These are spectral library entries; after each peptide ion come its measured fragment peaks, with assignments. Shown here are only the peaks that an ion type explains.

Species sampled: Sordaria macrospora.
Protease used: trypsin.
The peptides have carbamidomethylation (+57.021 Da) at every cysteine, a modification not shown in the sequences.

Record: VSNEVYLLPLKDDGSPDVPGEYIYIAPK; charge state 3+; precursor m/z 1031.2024
226.155/2 [y2-H2O]
244.092/4 [internal NE]
244.165/14 [y2]
249.160/2 [internal YL-CO]
277.154/3 [internal YL]
284.125/6 [b3-NH3]
301.150/2 [b3]
312.155/7 [internal PDV]
315.202/9 [y3]
331.124/6 [internal SNE]
339.239/3 [internal PLK]
343.161/5 [internal NEV]
376.221/2 [internal VYL]
402.198/3 [a4]
412.181/3 [b4-H2O]
413.166/4 [b4-NH3]
428.285/3 [y4]
430.193/16 [b4]
447.188/8 [internal PGEY]
454.266/2 [internal PLKD]
501.267/3 [a5]
511.252/2 [b5-H2O]
529.261/5 [b5]
560.270/7 [internal PGEYI]
569.291/3 [internal PLKDD]
591.349/9 [y5]
625.339/2 [y11^2+]
626.311/2 [internal PLKDDG]
692.325/3 [b6]
704.439/3 [y6]
723.333/10 [internal PGEYIY]
777.409/1 [a7]
788.385/3 [b7-NH3]
805.412/5 [b7]
867.497/6 [y7]
918.495/4 [b8]
1053.562/10 [y9]
1150.613/100 [y10]
1249.687/4 [y11]
1364.706/3 [y12]
1461.761/21 [y13]
1543.787/2 [b14]
1605.815/2 [y15]
1612.831/1 [b15-H2O]
1613.819/2 [b15-NH3]
1630.818/3 [b15]
1720.829/2 [y16]
1842.925/2 [b17]
1941.970/2 [b18]
1963.970/3 [y18]
2174.089/21 [y20]
2287.186/7 [y21]
2400.249/5 [y22]
2662.374/4 [y24]
Estimated confidence: 99%